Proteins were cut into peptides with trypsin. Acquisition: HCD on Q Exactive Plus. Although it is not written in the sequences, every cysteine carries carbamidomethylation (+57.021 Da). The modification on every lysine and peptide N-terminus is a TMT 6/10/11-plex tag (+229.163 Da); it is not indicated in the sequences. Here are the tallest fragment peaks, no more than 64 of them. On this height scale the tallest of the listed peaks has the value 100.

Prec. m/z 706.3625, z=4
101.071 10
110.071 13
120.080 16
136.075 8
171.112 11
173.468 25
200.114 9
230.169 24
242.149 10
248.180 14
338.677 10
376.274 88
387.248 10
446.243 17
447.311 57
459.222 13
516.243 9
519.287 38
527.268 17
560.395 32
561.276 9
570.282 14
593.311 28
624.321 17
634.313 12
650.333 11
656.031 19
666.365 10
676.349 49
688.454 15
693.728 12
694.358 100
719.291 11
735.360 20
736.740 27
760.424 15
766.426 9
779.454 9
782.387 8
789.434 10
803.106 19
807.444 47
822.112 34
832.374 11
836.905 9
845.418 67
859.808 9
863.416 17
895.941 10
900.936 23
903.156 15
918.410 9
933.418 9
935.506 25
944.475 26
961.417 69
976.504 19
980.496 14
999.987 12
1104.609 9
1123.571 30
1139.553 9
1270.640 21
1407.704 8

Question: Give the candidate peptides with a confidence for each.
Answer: SEFTLQPTPGQHFFLQTN(+0.98)GISSR
Estimated probability: 0.99

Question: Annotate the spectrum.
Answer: immonium Q = 101.071, immonium H = 110.071, immonium F = 120.080, int(GI) = 171.112, intact tag = 230.169, int(LQ) = 242.149, b2+ = 446.243, y5+ = 519.287, b3+ = 593.311, y6+ = 634.313, a4+ = 666.365, b4-H2O+ = 676.349, b4+ = 694.358, y7+ = 735.360, b5-H2O+ = 789.434, b5+ = 807.444, y15-NH3++ = 836.905, y15++ = 845.418, y8+ = 863.416, y16++ = 895.941, b6+ = 935.506, y17++ = 944.475, y9+ = 976.504, y18-NH3++ = 999.987, y10+ = 1123.571, y11+ = 1270.640, y12+ = 1407.704

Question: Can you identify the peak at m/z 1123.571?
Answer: The peak at m/z 1123.571 is assigned to y10+, which represents the last 10 residues (FLQTNGISSR), charge 1+.

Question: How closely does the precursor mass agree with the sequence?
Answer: m/z calculated: 706.3632. Resulting error: -1.0 ppm.